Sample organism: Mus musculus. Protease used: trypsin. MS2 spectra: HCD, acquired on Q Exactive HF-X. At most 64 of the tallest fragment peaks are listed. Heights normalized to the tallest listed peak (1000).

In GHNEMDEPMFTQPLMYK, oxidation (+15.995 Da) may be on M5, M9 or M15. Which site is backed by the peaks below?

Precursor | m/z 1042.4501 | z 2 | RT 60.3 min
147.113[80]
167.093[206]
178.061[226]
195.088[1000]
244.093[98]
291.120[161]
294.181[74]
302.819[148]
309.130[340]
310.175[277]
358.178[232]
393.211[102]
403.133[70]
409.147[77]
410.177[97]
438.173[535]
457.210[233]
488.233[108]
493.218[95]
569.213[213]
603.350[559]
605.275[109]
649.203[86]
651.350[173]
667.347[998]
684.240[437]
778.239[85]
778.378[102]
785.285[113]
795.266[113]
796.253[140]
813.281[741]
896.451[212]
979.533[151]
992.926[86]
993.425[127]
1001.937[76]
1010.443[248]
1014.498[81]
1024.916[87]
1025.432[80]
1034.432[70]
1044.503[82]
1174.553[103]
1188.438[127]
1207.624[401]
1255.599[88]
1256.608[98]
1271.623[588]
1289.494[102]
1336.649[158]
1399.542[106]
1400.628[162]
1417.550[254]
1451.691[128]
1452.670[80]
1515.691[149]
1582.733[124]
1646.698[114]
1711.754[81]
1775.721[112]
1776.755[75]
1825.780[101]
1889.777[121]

When tested against y3 at 457.210, y5 at 667.347 and b12 at 1417.550, the placement at M15 holds and the placement at M9 does not. Ion evidence (y5 at 667.347, b7 at 813.281 and y10 at 1271.623) fits M15, not M5. Site assignment: M15 (GHNEMDEPMFTQPLM[Oxidation]YK).

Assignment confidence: very strong, 99%
Labelled peaks:
y1: 147.113
y2: 310.175
y3: 457.210
y5: 667.347
y7: 896.451
y9: 1174.553
y10: 1271.623
y12: 1515.691
b2: 195.088
b3: 309.130
b4: 438.173
b5: 569.213
b6: 684.240
b7: 813.281
b10: 1188.438
b11: 1289.494
b12: 1417.550
y3-CH4SO: 393.211
y5-CH4SO: 603.350
y6-NH3: 778.378
y11-CH4SO: 1336.649
y12-CH4SO: 1451.691
y13-CH4SO: 1582.733
b3-H2O: 291.120
b7-H2O: 795.266
b7-NH3: 796.253
b12-H2O: 1399.542
a2: 167.093
a4: 410.177
a7: 785.285
p-CH4SO^2: 1010.443
int NE: 244.093
int PLM[Oxidation]: 358.178
int PMFTQ: 605.275